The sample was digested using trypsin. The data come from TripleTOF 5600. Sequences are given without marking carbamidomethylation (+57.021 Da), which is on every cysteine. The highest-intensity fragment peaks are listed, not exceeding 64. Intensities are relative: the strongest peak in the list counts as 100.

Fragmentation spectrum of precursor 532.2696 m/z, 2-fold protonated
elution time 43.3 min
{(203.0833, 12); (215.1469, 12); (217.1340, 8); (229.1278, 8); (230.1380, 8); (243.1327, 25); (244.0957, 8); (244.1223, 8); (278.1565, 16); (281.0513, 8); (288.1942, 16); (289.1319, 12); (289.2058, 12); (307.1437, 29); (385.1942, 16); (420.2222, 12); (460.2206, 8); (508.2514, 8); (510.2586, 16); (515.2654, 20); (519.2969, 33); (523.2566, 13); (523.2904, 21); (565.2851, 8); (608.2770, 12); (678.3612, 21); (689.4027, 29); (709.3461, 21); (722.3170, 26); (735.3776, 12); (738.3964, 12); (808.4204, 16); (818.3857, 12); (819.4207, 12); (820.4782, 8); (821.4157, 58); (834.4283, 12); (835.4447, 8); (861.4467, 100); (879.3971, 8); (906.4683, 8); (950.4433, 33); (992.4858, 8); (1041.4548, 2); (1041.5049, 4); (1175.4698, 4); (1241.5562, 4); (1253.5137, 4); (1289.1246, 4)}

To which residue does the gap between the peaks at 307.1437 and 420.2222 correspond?
Between the peaks lies a gap of 113.0785, matching leucine or isoleucine (L/I), for which the residue mass is 113.0841.

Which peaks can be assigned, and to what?
y2 +CK 307.1437; y3 +L 420.2222; y4 +V 519.2969; y6 +GI 689.4027; y8 +GD 861.4467; y9 +M 992.4858; b2 +AM 203.0833; y2-H2O 289.1319; p-H2O++ 523.2566

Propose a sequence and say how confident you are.
AMGDGIVLCK (confident)